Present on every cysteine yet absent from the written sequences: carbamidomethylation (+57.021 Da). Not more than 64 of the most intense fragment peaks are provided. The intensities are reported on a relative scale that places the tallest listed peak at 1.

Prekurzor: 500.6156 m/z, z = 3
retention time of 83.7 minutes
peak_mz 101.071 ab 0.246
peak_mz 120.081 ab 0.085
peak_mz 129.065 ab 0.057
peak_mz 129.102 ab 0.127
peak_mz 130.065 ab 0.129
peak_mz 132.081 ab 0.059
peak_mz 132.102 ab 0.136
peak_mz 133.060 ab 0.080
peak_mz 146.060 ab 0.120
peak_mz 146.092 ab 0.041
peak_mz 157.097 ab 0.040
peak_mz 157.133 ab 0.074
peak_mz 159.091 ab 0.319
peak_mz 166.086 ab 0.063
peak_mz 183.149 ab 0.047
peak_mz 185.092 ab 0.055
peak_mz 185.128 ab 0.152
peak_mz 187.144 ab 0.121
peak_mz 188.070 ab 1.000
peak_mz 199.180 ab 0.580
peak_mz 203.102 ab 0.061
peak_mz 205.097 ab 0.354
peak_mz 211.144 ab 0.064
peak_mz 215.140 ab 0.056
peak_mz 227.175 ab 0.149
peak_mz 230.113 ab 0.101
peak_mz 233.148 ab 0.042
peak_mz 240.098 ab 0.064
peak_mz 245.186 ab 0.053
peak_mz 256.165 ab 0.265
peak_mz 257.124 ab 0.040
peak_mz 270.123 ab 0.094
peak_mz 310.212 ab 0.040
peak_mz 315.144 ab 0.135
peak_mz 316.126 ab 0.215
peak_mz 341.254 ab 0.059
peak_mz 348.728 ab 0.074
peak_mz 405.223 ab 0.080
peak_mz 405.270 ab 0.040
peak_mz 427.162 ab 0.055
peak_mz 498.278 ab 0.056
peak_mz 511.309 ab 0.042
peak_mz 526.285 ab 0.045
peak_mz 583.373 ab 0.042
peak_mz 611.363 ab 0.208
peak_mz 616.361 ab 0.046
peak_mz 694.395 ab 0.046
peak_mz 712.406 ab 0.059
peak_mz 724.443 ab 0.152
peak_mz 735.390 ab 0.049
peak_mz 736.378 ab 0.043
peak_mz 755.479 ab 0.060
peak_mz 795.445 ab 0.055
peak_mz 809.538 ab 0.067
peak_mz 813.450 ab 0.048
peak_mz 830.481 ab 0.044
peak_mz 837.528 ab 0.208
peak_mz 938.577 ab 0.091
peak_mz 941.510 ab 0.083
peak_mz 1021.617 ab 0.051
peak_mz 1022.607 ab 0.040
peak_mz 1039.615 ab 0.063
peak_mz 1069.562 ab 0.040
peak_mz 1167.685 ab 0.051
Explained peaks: immonium Q at 101.071 | immonium W at 159.091 | a2 at 199.180 | y1 at 205.097 | b2 at 227.175 | y2-H2O at 315.144 | y2-NH3 at 316.126 | int INNR at 498.278 | b9-H2O 2+ at 511.309 | b5 at 611.363 | b6 at 724.443 | a7 at 809.538 | b7 at 837.528 | b8 at 938.577 | b9-H2O at 1021.617 | b9-NH3 at 1022.607 | b9 at 1039.615 | b10 at 1167.685
Leading candidate: LINNRLITTQQW [99%]
Mods: none
Monoisotopic mass: 1498.8256 Da
Precursor error: -0.4 ppm
Intensity explained: 42%
Backbone bonds with an ion: 8 of 11
Protein match: ATP synthase F(0) complex subunit a (MT-ATP6, P00846)
Protein positions: 37-48

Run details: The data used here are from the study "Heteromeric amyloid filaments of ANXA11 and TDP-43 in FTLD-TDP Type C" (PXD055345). Species: Homo sapiens. Sample details: material: prefrontal cortex, sarkosyl-insoluble filament extract; clinical group: FTLD-TDP type C; extract: sarkosyl-insoluble, chymotrypsin digest; fraction: 2. The digestion used chymotrypsin. Instrument and fragmentation method: Q Exactive Plus, HCD.